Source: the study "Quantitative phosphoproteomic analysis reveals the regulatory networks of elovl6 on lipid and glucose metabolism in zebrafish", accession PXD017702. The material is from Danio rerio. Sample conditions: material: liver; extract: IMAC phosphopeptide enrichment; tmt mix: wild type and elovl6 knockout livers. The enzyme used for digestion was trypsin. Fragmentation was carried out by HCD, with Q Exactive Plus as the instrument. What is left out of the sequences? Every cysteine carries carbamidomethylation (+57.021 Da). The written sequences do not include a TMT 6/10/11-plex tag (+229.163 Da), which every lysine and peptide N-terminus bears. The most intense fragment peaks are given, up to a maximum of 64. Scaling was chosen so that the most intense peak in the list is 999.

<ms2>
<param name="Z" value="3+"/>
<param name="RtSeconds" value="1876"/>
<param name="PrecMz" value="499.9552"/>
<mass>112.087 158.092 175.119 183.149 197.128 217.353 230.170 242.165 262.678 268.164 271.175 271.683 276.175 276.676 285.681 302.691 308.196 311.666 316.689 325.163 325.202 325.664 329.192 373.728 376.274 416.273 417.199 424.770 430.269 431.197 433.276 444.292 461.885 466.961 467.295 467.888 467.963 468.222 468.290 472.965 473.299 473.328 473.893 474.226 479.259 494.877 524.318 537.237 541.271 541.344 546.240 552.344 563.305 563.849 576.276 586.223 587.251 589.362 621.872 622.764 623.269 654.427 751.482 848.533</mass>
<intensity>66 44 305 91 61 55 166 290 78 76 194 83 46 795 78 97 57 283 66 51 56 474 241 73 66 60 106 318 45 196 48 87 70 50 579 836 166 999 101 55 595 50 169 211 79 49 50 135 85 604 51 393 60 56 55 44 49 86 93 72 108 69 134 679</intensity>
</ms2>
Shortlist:
#1 PRS[Phospho]PPLPAVVR (99%)
PTMs: phosphorylation on S3 | Theoretical neutral mass: 1496.8431 Da | Precursor error: +0.4 ppm | Share of listed intensity explained: 50% | Bond coverage: 8 of 10 | From protein: ATPase MORC2 (morc2, Q68EG7) | Taxon: Danio rerio | Precursor neutral mass: 1496.844 Da
Ions assigned: 276.68 = b3-H3PO4++, 848.53 = y8, 541.34 = y5, 467.30 = prec-H3PO4+++, 325.66 = b3++, 552.34 = b3-H3PO4, 424.77 = y8++, 175.12 = y1, 242.17 = b2++, 271.18 = y5++, 230.17 = tag ion, 751.48 = y7, 444.29 = y4, 479.26 = b6++, 268.16 = internal PAV, 373.73 = b5-H3PO4++, 654.43 = y6, 112.09 = imm(R-NH3), 563.31 = b8++, 308.20 = internal PPL, 563.85 = b9-H3PO4++, 325.20 = b4-H3PO4++, 524.32 = y5-NH3, 430.27 = b6-H3PO4++, 158.09 = y1-NH3